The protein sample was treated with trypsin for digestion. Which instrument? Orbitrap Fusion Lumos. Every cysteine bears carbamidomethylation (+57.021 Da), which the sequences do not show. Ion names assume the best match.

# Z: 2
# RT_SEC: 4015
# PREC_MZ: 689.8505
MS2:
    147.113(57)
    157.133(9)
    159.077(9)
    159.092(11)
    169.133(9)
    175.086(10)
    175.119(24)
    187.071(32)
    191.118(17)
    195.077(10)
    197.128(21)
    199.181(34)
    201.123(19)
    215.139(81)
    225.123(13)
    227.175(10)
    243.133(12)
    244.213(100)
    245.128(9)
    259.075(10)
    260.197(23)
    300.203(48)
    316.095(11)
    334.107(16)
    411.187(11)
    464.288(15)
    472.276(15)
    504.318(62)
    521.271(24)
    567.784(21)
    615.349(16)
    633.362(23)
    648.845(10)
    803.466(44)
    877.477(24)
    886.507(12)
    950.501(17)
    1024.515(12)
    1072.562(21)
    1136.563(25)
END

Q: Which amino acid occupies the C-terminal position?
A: Lysine (K)

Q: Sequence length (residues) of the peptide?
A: It contains 12 residues.

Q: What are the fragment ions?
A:
  147.113 y1
  159.077 GE-CO internal
  187.071 GE internal
  215.139 a2
  225.123 b2-H2O
  243.133 b2
  245.128 PF internal
  260.197 y2
  316.095 GEM[+15.9949]-H2O internal
  334.107 GEM[+15.9949] internal
  411.187 b4-H2O
  504.318 y4
  615.349 y5-H2O
  633.362 y5
  803.466 y7
  886.507 y8-CH4SO
  950.501 y8
  1072.562 y10-CH4SO
  1136.563 y10

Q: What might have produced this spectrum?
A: EIGEM[+15.9949]GIEPFLK
Match confidence: secure